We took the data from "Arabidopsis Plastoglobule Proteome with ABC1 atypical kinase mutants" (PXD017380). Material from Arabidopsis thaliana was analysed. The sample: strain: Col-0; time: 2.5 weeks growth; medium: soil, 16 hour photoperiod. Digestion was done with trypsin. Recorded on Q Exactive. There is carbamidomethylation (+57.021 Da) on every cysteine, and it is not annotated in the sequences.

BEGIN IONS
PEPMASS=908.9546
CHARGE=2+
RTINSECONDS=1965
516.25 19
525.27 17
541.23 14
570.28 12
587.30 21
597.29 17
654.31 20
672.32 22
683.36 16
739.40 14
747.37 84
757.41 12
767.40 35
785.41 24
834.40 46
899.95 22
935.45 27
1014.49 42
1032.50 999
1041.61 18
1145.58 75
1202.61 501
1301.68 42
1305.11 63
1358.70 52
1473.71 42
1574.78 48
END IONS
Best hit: LETN[+0.9840]GVGLPTSPSSSDVR
Estimated confidence: confident, 98%
Modifications: deamidation on N4
Chemical formula: C75H125N21O31
Monoisotopic mass: 1815.8850 Da
Matched intensity: 90%
Neutral mass: 1815.895 Da
Interpreted peaks: 597.29 (b6-H2O), 654.31 (b7-H2O), 672.32 (b7), 747.37 (y7), 757.41 (a8), 767.40 (b8-H2O), 785.41 (b8), 834.40 (y8), 899.95 (p-H2O++), 935.45 (y9), 1014.49 (y10-H2O), 1032.50 (y10), 1145.58 (y11), 1202.61 (y12), 1301.68 (y13), 1358.70 (y14), 1574.78 (y16)